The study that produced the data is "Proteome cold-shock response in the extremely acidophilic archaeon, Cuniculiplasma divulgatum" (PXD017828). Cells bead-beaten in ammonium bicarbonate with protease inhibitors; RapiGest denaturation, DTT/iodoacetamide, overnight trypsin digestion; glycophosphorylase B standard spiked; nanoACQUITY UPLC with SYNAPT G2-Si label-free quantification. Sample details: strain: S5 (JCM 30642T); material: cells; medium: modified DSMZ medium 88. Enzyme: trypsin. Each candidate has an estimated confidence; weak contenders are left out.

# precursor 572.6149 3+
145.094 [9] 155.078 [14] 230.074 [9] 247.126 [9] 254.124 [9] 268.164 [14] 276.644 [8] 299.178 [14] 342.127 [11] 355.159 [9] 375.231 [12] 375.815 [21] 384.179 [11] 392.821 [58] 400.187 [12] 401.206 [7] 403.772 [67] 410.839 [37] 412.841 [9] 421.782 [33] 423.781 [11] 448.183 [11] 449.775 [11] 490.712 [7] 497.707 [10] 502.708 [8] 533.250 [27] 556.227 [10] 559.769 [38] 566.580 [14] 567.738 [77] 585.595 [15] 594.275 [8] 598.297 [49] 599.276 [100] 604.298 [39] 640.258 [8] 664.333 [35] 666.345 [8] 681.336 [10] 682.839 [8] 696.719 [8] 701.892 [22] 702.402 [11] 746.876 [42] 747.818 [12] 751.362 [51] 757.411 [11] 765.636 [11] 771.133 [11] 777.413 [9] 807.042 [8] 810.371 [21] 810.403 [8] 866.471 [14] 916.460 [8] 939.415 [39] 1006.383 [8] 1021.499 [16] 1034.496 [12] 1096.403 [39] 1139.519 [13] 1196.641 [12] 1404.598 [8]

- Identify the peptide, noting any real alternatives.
  1. NREPTPDEISAIMDK 99%

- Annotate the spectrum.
  598.30 b5 | 939.42 b8 | 559.77 y10(2+) | 664.33 y6 | 810.37 b7 | 1021.50 y9 | 1139.52 b10 | 1034.50 b9-H2O | 400.19 b3 | 254.12 b2-NH3 | 777.41 y7

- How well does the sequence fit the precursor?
  The mass error is +1.9 ppm, as the calculated m/z is 572.6138.